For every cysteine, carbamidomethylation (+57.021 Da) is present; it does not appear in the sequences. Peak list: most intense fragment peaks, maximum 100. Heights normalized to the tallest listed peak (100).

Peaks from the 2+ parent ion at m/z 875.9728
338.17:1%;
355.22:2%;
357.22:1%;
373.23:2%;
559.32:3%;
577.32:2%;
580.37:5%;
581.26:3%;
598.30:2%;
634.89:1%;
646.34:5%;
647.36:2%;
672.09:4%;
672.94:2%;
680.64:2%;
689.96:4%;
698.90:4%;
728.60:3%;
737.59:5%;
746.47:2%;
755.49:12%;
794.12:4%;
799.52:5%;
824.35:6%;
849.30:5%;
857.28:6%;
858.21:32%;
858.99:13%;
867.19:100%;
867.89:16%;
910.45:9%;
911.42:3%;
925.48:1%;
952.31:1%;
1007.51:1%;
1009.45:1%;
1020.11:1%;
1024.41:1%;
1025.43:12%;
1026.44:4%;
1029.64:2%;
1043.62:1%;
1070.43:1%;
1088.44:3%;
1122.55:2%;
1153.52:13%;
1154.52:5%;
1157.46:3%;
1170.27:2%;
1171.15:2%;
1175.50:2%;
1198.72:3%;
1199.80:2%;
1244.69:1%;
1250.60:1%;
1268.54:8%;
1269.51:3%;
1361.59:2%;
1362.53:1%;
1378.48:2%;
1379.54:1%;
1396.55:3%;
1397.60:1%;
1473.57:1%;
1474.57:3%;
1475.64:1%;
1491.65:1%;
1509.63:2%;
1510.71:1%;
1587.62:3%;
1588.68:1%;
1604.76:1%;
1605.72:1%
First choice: QLLQDKDTYSWLLK [0.99]
Modified residues: none
Molecular formula: C81H127N19O24
Monoisotopic mass: 1749.9301 Da
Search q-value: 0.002
Organism: Homo sapiens
Stretches of unproven order: Q1-L2, T8-Y9, L12-K14
Identified fragments: 373.23 y3; 559.32 y4; 577.32 y9 2+; 580.37 b5-H2O; 646.34 y5; 647.36 y5 M+1; 698.90 y11 2+; 755.49 y12 2+; 824.35 b7-NH3; 867.19 precursor-H2O 2+; 867.89 precursor-NH3 2+; 910.45 y7; 911.42 y7 M+1; 1025.43 y8; 1026.44 y8 M+1; 1088.44 b9-NH3; 1153.52 y9; 1154.52 y9 M+1; 1268.54 y10; 1269.51 y10 M+1; 1361.59 b11-NH3; 1362.53 b11-NH3 M+1; 1396.55 y11; 1397.60 y11 M+1; 1474.57 b12-NH3; 1475.64 b12-NH3 M+1; 1509.63 y12; 1510.71 y12 M+1

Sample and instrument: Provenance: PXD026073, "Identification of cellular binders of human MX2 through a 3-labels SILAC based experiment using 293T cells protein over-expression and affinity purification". Sample from Homo sapiens. Conditions of this sample: strain: 293T; material: cell lysate; extract: streptavidin affinity purification. Enzyme: trypsin. Instrument | LTQ Orbitrap Velos. Fragment tolerance: 0.5 m/z.